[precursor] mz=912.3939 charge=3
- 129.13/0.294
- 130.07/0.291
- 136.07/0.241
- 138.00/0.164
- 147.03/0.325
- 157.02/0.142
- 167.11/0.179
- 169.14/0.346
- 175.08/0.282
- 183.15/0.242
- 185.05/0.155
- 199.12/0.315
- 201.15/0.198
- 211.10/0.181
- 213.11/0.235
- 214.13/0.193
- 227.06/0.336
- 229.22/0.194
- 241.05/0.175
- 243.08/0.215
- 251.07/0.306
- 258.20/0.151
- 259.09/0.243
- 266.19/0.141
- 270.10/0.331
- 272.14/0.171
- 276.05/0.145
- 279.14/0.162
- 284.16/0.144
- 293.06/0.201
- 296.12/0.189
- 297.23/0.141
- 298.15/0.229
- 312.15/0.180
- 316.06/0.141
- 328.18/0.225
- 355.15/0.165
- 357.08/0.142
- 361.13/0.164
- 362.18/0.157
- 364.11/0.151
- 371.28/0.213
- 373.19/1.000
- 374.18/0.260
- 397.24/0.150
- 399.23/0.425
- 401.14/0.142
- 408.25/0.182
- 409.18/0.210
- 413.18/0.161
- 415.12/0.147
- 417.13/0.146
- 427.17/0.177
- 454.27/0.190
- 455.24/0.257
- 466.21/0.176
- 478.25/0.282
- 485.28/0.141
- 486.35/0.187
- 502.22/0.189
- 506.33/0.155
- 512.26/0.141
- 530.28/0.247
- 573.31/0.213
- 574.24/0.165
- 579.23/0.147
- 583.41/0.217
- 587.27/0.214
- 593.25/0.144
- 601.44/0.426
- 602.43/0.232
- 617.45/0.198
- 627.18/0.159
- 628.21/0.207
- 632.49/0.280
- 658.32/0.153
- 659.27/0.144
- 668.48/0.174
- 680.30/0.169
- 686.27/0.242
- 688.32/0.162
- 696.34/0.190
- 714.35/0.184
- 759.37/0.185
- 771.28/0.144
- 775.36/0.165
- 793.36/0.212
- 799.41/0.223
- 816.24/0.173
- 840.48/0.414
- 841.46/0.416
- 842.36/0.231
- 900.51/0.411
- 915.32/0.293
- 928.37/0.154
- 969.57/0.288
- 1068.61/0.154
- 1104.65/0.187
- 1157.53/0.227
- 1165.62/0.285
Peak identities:
147.03 y1 +K
276.05 y2 +E
373.19 y3 +P
486.35 y4 +L
573.31 y5 +S
688.32 y6 +D
900.51 y8 +PD
628.21 b7
759.37 b8 +M
816.24 b9 +G
915.32 b10 +V
1157.53 b12 +LE
129.13 y1-H2O
1165.62 y11-H3PO4
374.18 y3 M+1
Likeliest peptide: GGDPGDEMGVLEVESPVS[Phospho]PDDSLPEK
Assignment confidence: 95%
Chemical formula: C111H176N27O49PS | Calculated monoisotopic mass: 2734.1569 Da | Share of listed intensity explained: 20% | Bonds covered: 12 of 25 | Source protein: TBC1 domain family member 4 (Tbc1d4, Q8BYJ6) | Location: 244-269 | Order not fixed by the main ion series: G1-E7, L11-E12, V13-S18, P19-D20

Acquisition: The analysed material came from Mus musculus. Measured on Orbitrap Fusion Lumos. Expect fragment mass errors of up to 0.5 m/z.